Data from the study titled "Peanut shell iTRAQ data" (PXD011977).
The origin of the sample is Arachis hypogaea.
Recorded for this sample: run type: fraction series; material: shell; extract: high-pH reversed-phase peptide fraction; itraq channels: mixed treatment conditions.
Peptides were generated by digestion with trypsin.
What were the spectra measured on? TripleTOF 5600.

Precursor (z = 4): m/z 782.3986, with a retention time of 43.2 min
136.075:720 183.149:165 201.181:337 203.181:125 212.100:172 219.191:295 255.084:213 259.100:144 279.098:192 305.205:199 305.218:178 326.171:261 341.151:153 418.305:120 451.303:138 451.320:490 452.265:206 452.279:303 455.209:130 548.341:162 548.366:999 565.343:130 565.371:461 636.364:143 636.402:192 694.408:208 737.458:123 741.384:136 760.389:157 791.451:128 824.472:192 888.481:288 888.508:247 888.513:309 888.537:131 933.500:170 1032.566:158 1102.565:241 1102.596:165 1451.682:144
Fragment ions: 548.37 (y2+), 136.08 (imm. Y), 451.32 (y1+), 565.37 (b2+), 452.28 (b1+), 326.17 (int. PLD), 888.51 (y5+), 1102.57 (b7+), 824.47 (b5+), 279.10 (int. YD), 636.40 (b3+), 212.10 (int. PN), 1451.68 (b10+), 455.21 (int. PLDE), 791.45 (y4+), 737.46 (b4+)
Candidate peptides: {"(itraq8)-FIATSYDYDAPLDEYGLPNEPK(itraq8)": "99%"}
PTMs: an iTRAQ 8-plex tag on the N-terminus and an iTRAQ 8-plex tag on K22 | Bonds covered: 11 of 21 | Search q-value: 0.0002 | Order taken from the database: Y6-D7, Y8-A10, P11-L17, N19-E20